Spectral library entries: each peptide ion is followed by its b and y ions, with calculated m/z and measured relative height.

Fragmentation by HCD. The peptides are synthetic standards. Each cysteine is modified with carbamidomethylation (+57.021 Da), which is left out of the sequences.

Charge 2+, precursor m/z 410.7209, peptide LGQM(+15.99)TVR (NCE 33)
171.113 9 b2
175.119 37 y1
274.187 4 y2
325.668 1 y5^2
354.179 2 y6^2
375.235 2 y3
650.329 29 y5
707.350 100 y6

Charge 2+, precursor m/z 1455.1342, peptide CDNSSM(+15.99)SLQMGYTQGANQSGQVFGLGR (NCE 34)
175.119 34 y1
232.140 44 y2
402.246 51 y4
549.314 100 y5
648.383 33 y6
833.463 31 y8
920.495 23 y9
1162.596 22 y11
1290.655 48 y13
1519.761 28 y15

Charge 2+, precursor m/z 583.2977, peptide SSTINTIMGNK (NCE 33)
147.113 27 y1
175.071 17 b2
261.156 19 y2
276.119 14 b3
318.177 42 y3
389.200 7 y7^2
389.203 7 b4
445.742 22 y8^2
449.218 55 y4
562.302 22 y5
663.349 31 y6
777.392 100 y7
890.476 99 y8
991.524 18 y9

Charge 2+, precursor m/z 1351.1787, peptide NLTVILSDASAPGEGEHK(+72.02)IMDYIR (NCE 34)
175.119 18 y1
288.203 26 y2
428.250 100 b4
541.334 18 b5
697.334 9 y5
741.451 13 b7
810.418 11 y6
1010.534 8 y7

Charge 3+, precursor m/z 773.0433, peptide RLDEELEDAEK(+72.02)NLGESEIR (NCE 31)
175.119 21 y1
209.126 1 y3^2
270.192 1 b2
288.203 26 y2
378.698 3 b6^2
385.219 5 b3
402.217 3 y7^2
500.733 2 b8^2
504.278 28 y4
514.262 9 b4
536.251 5 b9^2
559.296 4 y9^2
623.817 1 y10^2
633.320 13 y5
643.305 17 b5
659.336 7 y11^2
690.342 100 y6
700.831 1 b11^2
756.389 30 b6
757.852 1 b12^2
781.371 1 y13^2
803.426 28 y7
814.394 10 b13^2
837.913 1 y14^2
885.431 18 b7
902.434 3 y15^2
917.469 41 y8
1000.458 40 b8
1024.469 1 y17^2
1071.495 16 b9
1117.585 16 y9
1200.538 27 b10
1246.627 4 y10
1317.664 4 y11
1400.654 6 b11
1432.691 1 y12
1514.697 3 b12

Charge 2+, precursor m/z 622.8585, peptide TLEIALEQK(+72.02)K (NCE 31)
147.113 47 y1
215.139 100 b2
344.182 29 b3
347.229 22 y2
451.271 14 y7^2
457.266 15 b4
475.287 10 y3
528.303 7 b5
604.330 63 y4
717.414 28 y5
788.451 55 y6
898.488 2 b8
901.535 24 y7
1030.578 39 y8

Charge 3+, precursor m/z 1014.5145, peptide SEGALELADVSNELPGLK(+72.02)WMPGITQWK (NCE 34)
147.113 12 y1
217.082 8 b2
274.103 7 b3
333.192 20 y2
345.140 6 b4
461.251 8 y3
562.298 31 y4
587.267 11 b6
732.404 11 y6
807.429 18 y13^2
829.457 100 y7
886.415 8 b9
960.497 26 y8
1146.576 16 y9
1346.693 7 y10

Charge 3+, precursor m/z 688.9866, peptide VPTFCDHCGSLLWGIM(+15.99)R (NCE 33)
175.119 36 y1
197.128 38 b2
298.176 13 b3
322.154 8 y2
339.673 6 y5^2
435.238 8 y3
492.260 93 y4
678.339 100 y5
791.423 47 y6
904.507 13 y7
983.442 11 y16^2
991.539 10 y8
1048.561 19 y9

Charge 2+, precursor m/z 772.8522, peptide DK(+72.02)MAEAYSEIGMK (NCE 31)
147.113 30 y1
278.153 4 y2
316.150 100 b2
332.670 2 y6^2
335.175 19 y3
447.191 31 b3
518.228 8 b4
549.760 4 y10^2
577.301 5 y5
615.281 5 y11^2
647.271 3 b5
664.333 15 y6
718.308 3 b6
827.397 26 y7
898.434 17 y8
1027.476 27 y9
1098.514 29 y10
1229.554 27 y11
1429.670 1 y12